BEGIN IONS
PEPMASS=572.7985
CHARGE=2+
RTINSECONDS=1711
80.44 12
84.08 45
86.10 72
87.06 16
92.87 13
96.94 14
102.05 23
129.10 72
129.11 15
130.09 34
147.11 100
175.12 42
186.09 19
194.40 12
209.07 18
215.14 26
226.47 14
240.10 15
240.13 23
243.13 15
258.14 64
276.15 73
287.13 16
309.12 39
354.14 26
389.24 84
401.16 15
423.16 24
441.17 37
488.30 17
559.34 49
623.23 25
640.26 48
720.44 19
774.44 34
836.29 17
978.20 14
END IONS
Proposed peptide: QGANSQAVIEK
Assignment confidence: confident, 99%
Chemical formula: C47H81N15O18 | Calculated mass: 1143.5884 Da | Mass error: -5.2 ppm | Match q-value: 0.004 | From protein: Cytochrome c-552/4 domain-containing protein (NITMOv2_3614, A0A0K2GGD7) | Position in protein: 54-64 | Species: Nitrospira moscoviensis
What each peak is: {"immonium K-NH3": 84.08, "immonium L/I": 86.10, "immonium N": 87.06, "immonium E": 102.05, "y1-H2O": 129.10, "y1-NH3": 130.09, "y1": 147.11, "b2": 186.09, "internal IE-CO": 215.14, "b3-NH3": 240.10, "internal IE": 243.13, "y2-H2O": 258.14, "y2": 276.15, "internal SQA": 287.13, "b4-NH3": 354.14, "y3": 389.24, "b5-NH3": 441.17, "y4": 488.30, "y5": 559.34, "b7-NH3": 640.26, "y7": 774.44}

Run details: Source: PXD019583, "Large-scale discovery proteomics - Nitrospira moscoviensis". The material is from Nitrospira moscoviensis. Sample conditions: run type: fraction series; strain: M-1; genome: NZ_CP011801.1; material: cells; medium: NOB mineral salts medium with nitrite; setting: membrane bioreactor, steady state; extract: soluble protein fraction, high pH reversed-phase fractionated; fraction: high pH fraction 1. Digested with trypsin. Measured on Q Exactive.